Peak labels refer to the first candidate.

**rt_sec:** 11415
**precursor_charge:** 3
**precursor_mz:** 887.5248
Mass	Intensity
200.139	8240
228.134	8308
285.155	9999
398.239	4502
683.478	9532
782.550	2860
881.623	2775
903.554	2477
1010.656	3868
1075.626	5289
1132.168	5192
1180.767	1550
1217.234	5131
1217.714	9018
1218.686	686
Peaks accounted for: 683.48 is y6; 782.55 is y7; 881.62 is y8; 1010.66 is y9; 1180.77 is y11; 903.55 is y17²⁺; 1075.63 is y20²⁺; 1132.17 is y21²⁺; 228.13 is b2; 285.16 is b3; 398.24 is b4; 200.14 is a2
Candidates, best first:
1) NLGLLSEQPVKTAEGLEVVPLKVVK	90%
Chemical formula: C121H210N30O36
Precursor error: +0.1 ppm
Intensity explained: 81%
Cleavages seen: 10 of 24
Organism: Pseudomonas putida
Residues whose order the peaks leave open: N1-L2, S6-Q8, P9-E14, G15-L16, P20-K25

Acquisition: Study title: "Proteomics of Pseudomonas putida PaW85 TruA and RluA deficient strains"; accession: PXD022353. The sample is from Pseudomonas putida KT2440. Experimental condition: strain: PaW85 (KT2440 isogenic); material: whole cells; genotype: truA deletion; medium: M9 glucose + casamino acids; time: mid-log phase. Digest: trypsin. Instrument used: LTQ Orbitrap XL.